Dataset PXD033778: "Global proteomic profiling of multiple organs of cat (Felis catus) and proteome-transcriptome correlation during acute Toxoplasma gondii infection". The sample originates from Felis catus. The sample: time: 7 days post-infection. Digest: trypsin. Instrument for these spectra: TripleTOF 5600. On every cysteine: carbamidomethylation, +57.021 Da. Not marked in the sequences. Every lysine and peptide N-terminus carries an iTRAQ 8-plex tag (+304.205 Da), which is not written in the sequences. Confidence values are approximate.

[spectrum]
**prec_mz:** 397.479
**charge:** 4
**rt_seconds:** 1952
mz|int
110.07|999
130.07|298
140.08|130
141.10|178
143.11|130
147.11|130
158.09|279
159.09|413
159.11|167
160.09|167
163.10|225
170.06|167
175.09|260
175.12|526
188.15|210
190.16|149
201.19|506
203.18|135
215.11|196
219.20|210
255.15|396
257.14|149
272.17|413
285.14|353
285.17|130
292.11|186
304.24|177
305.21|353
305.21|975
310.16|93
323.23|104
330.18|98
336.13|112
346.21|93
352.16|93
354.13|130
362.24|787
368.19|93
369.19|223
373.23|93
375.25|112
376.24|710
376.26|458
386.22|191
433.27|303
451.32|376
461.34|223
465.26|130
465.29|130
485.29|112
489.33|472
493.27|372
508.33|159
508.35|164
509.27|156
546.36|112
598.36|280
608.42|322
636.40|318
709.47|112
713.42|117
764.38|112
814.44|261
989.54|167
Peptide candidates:
1) ALFHTDLVNPR (99%)
Elemental formula: C65[13C]7H115N20[15N]O19
Calculated mass: 1585.8883 Da
Intensity explained: 30%
Protein: Nidogen 2 (NID2, A0ABI7WFQ2)
Measured neutral mass: 1585.887 Da
Stretches of unproven order: A1-L2, T5-D6
Explained peaks:
  110.07 immonium H
  175.12 y1
  255.15 y2-17
  272.17 y2
  369.19 y3-17
  386.22 y3
  461.34 a2
  485.29 y4
  489.33 b2
  598.36 y5
  608.42 a3
  636.40 b3
  814.44 y7
  989.54 b6